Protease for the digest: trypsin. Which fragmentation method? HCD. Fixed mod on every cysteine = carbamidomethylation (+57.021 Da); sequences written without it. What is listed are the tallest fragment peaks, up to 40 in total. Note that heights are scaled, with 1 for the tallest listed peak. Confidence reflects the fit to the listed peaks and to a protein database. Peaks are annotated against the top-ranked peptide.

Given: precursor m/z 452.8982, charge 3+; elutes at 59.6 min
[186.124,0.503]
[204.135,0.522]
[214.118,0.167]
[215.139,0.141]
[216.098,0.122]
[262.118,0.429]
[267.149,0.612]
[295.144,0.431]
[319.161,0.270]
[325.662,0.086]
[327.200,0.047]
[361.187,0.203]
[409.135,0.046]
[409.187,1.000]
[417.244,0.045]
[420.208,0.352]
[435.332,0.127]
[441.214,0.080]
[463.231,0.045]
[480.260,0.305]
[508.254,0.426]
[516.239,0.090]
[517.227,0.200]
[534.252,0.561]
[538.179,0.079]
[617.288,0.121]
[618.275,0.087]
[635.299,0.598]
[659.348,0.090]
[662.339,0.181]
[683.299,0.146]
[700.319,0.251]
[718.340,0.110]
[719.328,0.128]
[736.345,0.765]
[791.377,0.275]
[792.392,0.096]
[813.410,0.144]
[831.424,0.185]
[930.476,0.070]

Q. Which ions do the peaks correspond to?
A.
ion	m/z
b3	409.19
y7	736.35
a2	267.15
y6	635.30
y5	534.25
y2	204.14
y2-H2O	186.12
b2	295.14
internal FN	262.12
b4	508.25
y4	420.21
a4	480.26
y3	319.16
internal FNV	361.19
y5-NH3	517.23
y8-H2O	831.42
internal NV	214.12
internal LT	215.14
internal TN	216.10
y6-H2O	617.29
y7-H2O	718.34
y5-H2O	516.24
y6-NH3	618.28
internal NVL	327.20

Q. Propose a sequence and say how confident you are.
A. FFNVLTTNTDGK, high

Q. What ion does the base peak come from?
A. Peak m/z 409.187 -> b3: the first 3 residues (FFN), charge 1+.

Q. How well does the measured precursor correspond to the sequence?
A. The theoretical m/z is 452.8980, which gives an error of +0.5 ppm.

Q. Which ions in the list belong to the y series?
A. y2, y3, y4, y5, y6 and y7.